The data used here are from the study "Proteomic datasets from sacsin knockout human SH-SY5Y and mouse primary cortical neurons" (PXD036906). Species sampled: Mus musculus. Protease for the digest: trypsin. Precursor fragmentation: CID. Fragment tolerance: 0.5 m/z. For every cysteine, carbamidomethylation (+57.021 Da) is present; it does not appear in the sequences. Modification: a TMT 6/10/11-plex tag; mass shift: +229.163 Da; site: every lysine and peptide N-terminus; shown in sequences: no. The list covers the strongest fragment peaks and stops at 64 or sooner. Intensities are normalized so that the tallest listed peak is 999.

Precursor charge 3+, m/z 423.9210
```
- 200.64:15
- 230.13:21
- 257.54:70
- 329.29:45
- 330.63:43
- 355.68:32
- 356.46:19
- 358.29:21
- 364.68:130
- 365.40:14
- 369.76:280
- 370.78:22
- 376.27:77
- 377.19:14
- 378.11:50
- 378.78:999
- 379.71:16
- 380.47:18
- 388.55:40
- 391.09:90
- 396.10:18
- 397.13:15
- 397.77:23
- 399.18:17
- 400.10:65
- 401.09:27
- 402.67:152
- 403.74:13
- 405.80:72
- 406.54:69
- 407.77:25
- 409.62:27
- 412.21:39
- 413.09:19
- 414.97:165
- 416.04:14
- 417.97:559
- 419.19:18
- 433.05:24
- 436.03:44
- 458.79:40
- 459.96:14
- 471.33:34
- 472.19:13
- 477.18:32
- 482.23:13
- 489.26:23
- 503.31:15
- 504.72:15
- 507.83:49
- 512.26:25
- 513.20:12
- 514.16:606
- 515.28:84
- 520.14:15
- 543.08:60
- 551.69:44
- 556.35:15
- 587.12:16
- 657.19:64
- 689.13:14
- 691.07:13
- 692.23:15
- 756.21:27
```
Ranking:
  LVNTVNPGAR: very likely, 85%
Modified residues: only the fixed ones | Elemental formula: C52[13C]4H97N16[15N]O16 | Theoretical neutral mass: 1268.7404 Da | Explained intensity: 62% | Backbone bonds with an ion: 4 of 9 | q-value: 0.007 | Protein: Regulator of nonsense transcripts 1 (Upf1, Q9EPU0) | Species: Mus musculus | Residues whose order the peaks leave open: L1-V2, N3-T4, P7-R10
Identified fragments:
257.54  y5++
369.76  b5-H2O++
378.78  b5++
400.10  y4
414.97  y8++
417.97  precursor-H2O+++
514.16  y5
515.28  y5 isotope
657.19  b4